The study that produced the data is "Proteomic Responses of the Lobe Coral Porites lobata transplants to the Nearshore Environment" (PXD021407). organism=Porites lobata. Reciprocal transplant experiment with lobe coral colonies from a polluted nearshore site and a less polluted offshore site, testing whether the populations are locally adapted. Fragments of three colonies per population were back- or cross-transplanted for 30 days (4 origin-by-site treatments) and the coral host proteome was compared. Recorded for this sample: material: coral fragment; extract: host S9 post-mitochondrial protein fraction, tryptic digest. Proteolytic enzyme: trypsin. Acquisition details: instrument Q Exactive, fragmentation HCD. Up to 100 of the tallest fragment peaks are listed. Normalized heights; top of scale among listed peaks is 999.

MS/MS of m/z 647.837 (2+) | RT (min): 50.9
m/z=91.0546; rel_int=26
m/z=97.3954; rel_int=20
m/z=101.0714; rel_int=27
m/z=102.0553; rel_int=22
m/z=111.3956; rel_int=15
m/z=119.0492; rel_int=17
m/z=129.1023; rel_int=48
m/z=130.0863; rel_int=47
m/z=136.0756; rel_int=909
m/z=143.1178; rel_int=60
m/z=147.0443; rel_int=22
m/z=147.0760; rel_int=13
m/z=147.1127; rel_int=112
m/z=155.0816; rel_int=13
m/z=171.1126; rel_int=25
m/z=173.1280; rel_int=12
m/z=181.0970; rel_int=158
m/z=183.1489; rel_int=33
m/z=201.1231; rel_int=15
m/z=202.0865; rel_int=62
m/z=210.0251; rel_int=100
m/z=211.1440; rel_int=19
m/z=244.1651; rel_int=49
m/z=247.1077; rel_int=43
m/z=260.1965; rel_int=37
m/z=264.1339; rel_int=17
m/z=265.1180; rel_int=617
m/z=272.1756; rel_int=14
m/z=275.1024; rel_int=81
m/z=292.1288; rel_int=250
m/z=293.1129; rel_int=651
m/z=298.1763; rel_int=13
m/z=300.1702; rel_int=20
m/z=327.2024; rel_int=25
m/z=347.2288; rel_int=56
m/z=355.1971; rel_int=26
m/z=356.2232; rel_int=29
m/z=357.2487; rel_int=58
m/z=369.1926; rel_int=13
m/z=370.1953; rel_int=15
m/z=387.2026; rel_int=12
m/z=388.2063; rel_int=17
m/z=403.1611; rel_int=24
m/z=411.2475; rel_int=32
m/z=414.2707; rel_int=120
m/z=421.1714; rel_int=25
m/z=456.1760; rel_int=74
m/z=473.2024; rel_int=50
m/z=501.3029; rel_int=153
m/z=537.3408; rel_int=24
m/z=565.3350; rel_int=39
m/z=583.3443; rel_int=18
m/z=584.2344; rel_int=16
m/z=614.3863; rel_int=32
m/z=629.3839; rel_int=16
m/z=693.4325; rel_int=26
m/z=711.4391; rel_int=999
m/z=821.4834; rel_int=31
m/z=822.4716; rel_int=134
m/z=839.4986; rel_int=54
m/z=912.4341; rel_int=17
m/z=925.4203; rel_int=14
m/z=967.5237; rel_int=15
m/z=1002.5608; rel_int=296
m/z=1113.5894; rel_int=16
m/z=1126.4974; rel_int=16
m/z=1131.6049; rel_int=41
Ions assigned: 147.1127: y1, 260.1965: y2, 357.2487: y3, 414.2707: y4, 501.3029: y5, 614.3863: y6, 711.4391: y7, 356.2232: y7++, 839.4986: y8, 1002.5608: y9, 1131.6049: y10, 293.1129: b2, 456.1760: b3, 584.2344: b4, 129.1023: y1-H2O, 130.0863: y1-NH3, 693.4325: y7-H2O, 821.4834: y8-H2O, 822.4716: y8-NH3, 411.2475: y8-H2O++, 1113.5894: y10-H2O, 275.1024: b2-H2O, 265.1180: a2, 155.0816: internal GP, 173.1280: internal LS-CO, 183.1489: internal PL-CO, 201.1231: internal LS, 211.1440: internal PL, 264.1339: internal YQ-CO, 292.1288: internal YQ, 298.1763: internal PLS, 355.1971: internal PLSG, 403.1611: internal EYQ-H2O, 421.1714: internal EYQ, 565.3350: internal PLSGPI, 101.0714: Q immonium, 102.0553: E immonium, 136.0756: Y immonium
Possible sequences:
  YEYQPLSGPIK - 0.99
Molecular formula: C61H91N13O18; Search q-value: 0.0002; Observed mass: 1293.659 Da; Residues whose order the peaks leave open: none